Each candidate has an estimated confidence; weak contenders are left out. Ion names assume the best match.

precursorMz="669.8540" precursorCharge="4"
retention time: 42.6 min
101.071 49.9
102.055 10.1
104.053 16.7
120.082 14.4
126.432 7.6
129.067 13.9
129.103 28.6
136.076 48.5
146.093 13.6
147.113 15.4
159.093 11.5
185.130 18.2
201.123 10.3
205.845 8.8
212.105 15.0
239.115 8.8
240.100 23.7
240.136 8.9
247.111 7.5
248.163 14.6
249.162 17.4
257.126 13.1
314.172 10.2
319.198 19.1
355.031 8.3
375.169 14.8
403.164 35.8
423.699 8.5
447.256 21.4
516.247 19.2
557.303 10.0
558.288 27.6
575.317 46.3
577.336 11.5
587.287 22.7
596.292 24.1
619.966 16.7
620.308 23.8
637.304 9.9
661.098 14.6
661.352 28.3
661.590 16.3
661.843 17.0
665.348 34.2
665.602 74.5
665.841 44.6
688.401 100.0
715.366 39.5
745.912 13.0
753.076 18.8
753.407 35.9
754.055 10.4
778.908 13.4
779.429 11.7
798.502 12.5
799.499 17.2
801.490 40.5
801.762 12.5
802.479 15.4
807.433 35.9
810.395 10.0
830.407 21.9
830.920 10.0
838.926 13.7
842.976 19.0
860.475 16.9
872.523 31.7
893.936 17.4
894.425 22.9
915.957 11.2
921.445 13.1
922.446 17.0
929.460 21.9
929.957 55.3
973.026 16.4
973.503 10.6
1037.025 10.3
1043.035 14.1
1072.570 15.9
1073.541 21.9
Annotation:
147.113,y1+
248.163,y2+
319.198,y3+
447.256,y4+
575.317,y5+
688.401,y6+
801.490,y7+
872.523,y8+
665.348,y12++
778.908,y14++
842.976,y15++
1037.025,y18++
1072.570,y19++
715.366,y19+++
753.076,y20+++
807.433,y21+++
257.126,b2+
596.292,b10++
129.103,y1-H2O+
557.303,y5-H2O+
558.288,y5-NH3+
239.115,b2-H2O+
240.100,b2-NH3+
403.164,b3-NH3+
516.247,b4-NH3+
587.287,b5-NH3+
665.841,b11-NH3++
830.407,b14-NH3++
893.936,b15-H2O++
894.425,b15-NH3++
929.460,b16-H2O++
929.957,b16-NH3++
1043.035,b18-NH3++
101.071,a1+
665.602,parent-NH3++++
185.130,int. LA
314.172,int. LAE
102.055,imm E
104.053,imm M
136.076,imm Y
753.407,y20+++ isotope
Putative IDs:
1. QQYLAEMQKAREEAQAIIQQATK [99%]
Modified residues: none
Bonds covered: 16 of 22
Protein match: ATP synthase subunit b (atpF, A0A1M6HP03)
Order not fixed by the main ion series: E6-Q8, E12-Q15

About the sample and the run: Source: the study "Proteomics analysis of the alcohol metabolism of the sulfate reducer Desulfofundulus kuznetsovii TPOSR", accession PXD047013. Species of origin: Desulfofundulus sp. TPOSR. Conditions of this sample: strain: TPOSR (DSM 110707); genome: GCF_011393055.1; material: cells; treatment: lactate (20 mM) as electron donor; time: mid-exponential phase. Enzymatic digestion was performed using trypsin. MS2 spectra: HCD, acquired on Orbitrap Exploris 480.